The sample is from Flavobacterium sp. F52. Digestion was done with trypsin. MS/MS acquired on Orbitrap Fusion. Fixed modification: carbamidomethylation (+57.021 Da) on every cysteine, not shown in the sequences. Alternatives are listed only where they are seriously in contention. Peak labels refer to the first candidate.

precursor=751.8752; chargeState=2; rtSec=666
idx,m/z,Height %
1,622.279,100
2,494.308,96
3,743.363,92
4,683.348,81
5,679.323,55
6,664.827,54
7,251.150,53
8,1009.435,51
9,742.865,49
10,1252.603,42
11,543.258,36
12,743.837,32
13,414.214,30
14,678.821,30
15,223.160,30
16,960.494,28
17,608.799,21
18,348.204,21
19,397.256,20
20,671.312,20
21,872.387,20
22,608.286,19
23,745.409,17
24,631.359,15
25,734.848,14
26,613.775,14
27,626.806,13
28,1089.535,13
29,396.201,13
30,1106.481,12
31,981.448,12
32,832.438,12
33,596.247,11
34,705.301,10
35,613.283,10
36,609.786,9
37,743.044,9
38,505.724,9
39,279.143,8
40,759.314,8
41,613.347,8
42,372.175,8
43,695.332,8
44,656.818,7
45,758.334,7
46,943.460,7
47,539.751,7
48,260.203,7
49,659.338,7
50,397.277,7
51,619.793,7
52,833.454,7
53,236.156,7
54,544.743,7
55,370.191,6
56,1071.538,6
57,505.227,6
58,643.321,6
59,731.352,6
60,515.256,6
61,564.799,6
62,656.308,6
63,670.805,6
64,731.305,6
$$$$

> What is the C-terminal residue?
That is lysine (K).

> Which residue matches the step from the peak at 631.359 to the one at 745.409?
The gap is 114.050, which matches asparagine (N), residue mass 114.043.

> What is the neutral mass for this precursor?
1501.736 Da, found by subtracting 1.00728 from the m/z and multiplying the difference by 2.

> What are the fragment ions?
397.26 (y3); 494.31 (y4); 631.36 (y5); 745.41 (y6); 832.44 (y7); 960.49 (y8); 1089.54 (y9); 1252.60 (y10); 626.81 (y10++); 683.35 (y11++); 251.15 (b2); 414.21 (b3); 543.26 (b4); 671.31 (b5); 758.33 (b6); 872.39 (b7); 1009.44 (b8); 505.23 (b8++); 1106.48 (b9); 622.28 (b10++); 678.82 (b11++); 943.46 (y8-NH3); 1071.54 (y9-H2O); 396.20 (b3-H2O); 544.74 (b9-H2O++); 613.28 (b10-H2O++); 613.78 (b10-NH3++); 223.16 (a2); 515.26 (a4); 643.32 (a5); 981.45 (a8); 742.87 (precursor-H2O++); 743.36 (precursor-NH3++); 348.20 (PHI internal); 372.18 (HPH internal)

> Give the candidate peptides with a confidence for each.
{"HLYEQSNHPHIK": "confident, 99%"}

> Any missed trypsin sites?
Zero.

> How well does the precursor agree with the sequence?
A theoretical m/z of 751.8786 puts the error at -4.5 ppm.

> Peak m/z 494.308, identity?
m/z 494.308 = y4; the last 4 residues (PHIK), charge 1+.